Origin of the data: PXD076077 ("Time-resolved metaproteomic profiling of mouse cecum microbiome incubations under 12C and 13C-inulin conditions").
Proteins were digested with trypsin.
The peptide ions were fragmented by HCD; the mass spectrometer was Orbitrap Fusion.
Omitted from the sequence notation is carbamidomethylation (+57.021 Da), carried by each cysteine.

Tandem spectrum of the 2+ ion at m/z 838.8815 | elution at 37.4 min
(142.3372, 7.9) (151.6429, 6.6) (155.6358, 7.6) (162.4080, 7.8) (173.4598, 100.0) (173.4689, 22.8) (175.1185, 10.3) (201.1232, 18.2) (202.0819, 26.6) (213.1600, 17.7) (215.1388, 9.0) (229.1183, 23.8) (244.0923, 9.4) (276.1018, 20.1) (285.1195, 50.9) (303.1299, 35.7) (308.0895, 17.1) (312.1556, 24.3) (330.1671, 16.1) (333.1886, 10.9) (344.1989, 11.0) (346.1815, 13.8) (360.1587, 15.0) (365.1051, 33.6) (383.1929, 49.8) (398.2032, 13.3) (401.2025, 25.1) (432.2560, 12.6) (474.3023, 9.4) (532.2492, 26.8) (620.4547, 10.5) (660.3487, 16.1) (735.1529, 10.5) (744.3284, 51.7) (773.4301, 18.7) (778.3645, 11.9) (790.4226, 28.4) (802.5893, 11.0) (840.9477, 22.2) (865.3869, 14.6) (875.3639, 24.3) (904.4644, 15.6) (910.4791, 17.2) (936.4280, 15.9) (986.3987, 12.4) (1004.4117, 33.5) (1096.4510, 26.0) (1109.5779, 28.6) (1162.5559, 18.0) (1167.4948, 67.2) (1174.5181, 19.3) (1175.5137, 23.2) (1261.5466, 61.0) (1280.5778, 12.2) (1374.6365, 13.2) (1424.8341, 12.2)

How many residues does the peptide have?
Residues: 16.

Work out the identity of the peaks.
y1 +R (175.1185) | y3 +NG (346.1815) | y5 +GE (532.2492) | y7 +PD (744.3284) | y8 +M (875.3639) | y9 +E (1004.4117) | y11 +GI (1174.5181) | y12 +S (1261.5466) | y13 +I (1374.6365) | b2 +SN (202.0819) | b3 +T (303.1299) | y9-H2O (986.3987) | b3-H2O (285.1195) | b4-H2O (398.2032) | y11 isotope (1175.5137)

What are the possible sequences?
SNTISGIEMPDGENGR
ID confidence: 99%
Not ruled out: none found

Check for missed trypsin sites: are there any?
No site was missed.

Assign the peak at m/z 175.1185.
The annotation at m/z 175.1185 is y1, which stands for the last residue (R), charge 1+.